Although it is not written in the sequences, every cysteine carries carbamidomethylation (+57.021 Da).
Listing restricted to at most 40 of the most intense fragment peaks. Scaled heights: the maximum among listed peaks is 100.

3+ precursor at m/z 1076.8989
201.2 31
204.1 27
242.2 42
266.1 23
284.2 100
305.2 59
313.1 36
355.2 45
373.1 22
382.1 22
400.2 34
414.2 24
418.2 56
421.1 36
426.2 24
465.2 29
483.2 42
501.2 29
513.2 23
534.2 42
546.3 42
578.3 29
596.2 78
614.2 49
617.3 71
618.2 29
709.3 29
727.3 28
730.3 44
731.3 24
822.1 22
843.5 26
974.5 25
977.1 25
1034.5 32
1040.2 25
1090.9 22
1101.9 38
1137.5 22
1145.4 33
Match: ISTAGTTIPVSHISSNWKENMMLLAQLTGK, probability 0.90
Modifications: none
Intensity explained: 52%
Protein: Iron-uptake system-binding protein (feuA, P40409)
Protein positions: 133-162
Species: Bacillus subtilis
Interpreted peaks:
y2	204.1
y3	305.2
y4	418.2
y5	546.3
y6	617.3
y7	730.3
y8	843.5
y9	974.5
b2	201.2
b4	373.1
b6++	266.1
b3-H2O	284.2
b4-H2O	355.2
b6-H2O	513.2
b7-H2O	614.2
a12	1137.5
b8-H2O or b15++	727.3
y6 13C	618.2
y7 13C	731.3

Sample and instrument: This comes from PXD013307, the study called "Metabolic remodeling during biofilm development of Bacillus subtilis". Sample origin: Bacillus subtilis subsp. subtilis NCIB 3610 = ATCC 6051 = DSM 10. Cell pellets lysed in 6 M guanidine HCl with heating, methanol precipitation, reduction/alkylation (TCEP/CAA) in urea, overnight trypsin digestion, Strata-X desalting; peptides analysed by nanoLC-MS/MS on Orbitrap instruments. Recorded for this sample: strain: NCIB 3610; material: pellicle biofilm cells; time: 32 h. Protease used: trypsin. Dissociation method: HCD. Fragment tolerance: 0.5 m/z.